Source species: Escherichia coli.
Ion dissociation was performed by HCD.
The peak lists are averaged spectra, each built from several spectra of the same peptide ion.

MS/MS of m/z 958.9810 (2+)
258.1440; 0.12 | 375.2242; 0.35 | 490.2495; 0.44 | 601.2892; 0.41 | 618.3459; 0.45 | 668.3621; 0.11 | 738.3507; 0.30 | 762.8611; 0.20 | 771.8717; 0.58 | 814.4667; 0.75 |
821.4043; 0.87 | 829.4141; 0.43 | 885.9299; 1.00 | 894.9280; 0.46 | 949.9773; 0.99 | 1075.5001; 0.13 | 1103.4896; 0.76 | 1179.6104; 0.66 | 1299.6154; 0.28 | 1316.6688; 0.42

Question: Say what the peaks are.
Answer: y3 +VEK = 375.2242, y4 +D = 490.2495, y5 +K = 618.3459, y7 +PV = 814.4667, y11 = 1179.6104, y12 +H = 1316.6688, y15++ +FGH = 829.4141, b5 = 601.2892, b6 +H = 738.3507, b10 = 1103.4896, b12 +PV = 1299.6154, b14++ +KD = 771.8717, b15++ +V = 821.4043, b16++ +E = 885.9299, y2-H2O = 258.1440, b14-H2O++ = 762.8611, a10 = 1075.5001, precursor-H2O++ = 949.9773, int(PVKDVE) = 668.3621

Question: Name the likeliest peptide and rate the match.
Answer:
- MKFGHHGGNHPVKDVEK (confident, 98%)